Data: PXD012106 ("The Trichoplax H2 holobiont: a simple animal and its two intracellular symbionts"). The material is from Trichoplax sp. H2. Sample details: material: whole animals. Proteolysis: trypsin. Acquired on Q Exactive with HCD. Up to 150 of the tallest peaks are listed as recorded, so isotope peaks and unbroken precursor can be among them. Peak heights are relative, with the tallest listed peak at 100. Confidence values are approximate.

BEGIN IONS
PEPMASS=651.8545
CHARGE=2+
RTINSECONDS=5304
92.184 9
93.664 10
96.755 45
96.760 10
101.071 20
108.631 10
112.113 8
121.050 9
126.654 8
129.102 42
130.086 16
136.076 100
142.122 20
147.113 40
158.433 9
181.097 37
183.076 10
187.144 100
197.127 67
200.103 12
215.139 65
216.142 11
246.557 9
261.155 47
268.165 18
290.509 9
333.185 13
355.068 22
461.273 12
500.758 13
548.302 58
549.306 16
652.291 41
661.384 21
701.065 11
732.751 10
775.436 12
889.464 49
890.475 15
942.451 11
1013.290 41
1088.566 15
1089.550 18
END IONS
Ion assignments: 147.11 y1, 261.16 y2, 461.27 y4, 548.30 y5, 661.38 y6, 775.44 y7, 889.46 y8, 1088.57 y10, 215.14 b2, 129.10 y1-H2O, 130.09 y1-NH3, 500.76 y9-NH3^2+, 197.13 b2-H2O, 268.17 b3-H2O, 187.14 a2, 200.10 int AQ, 101.07 immonium Q, 216.14 b2 isotope, 549.31 y5 isotope, 890.48 y8 isotope
Likeliest peptide: LTAQNNISSLNK - 99%
PTMs: none
Error: +0.4 ppm
Explained intensity: 58%
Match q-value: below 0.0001
Precursor neutral mass: 1301.694 Da
Stretches of unproven order: L1-T2, A3-Q4, S9-L10